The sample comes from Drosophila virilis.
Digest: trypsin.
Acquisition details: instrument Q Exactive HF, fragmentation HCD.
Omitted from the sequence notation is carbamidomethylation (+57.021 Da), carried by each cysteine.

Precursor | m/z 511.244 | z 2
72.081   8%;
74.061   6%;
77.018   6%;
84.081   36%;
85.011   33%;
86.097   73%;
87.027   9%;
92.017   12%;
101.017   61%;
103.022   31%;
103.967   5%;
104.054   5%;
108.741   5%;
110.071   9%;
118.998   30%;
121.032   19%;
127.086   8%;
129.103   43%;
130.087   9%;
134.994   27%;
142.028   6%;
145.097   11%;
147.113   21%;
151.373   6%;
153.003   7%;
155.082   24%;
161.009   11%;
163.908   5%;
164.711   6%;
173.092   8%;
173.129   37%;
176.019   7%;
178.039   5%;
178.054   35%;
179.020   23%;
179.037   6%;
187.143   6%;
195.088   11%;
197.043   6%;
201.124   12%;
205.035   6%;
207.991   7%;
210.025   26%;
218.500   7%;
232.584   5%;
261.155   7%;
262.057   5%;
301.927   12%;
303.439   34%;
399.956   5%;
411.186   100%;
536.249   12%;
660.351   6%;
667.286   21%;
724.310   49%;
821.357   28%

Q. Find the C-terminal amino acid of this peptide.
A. K = lysine.

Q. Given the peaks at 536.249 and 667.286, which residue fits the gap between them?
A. Peak-to-peak difference 131.037; matches methionine (M), residue mass 131.040.

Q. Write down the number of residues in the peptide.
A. 10 residues.

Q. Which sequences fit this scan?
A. LSPGMGMSNK [firm, 99%]

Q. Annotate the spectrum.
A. 147.11: y1, 261.16: y2, 536.25: y5, 667.29: y6, 724.31: y7, 821.36: y8, 411.19: y8^2, 201.12: b2, 129.10: y1-H2O, 130.09: y1-NH3, 173.13: a2, 84.08: K-NH3 immonium, 86.10: L/I immonium, 104.05: M immonium

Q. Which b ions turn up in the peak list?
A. b2.

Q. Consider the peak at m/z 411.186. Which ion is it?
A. That peak, m/z 411.186, is y8^2: the last 8 residues (PGMGMSNK), charge 2+.

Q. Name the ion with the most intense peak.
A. m/z: 411.186 | Ion: y8^2 | Description: the last 8 residues (PGMGMSNK), charge 2+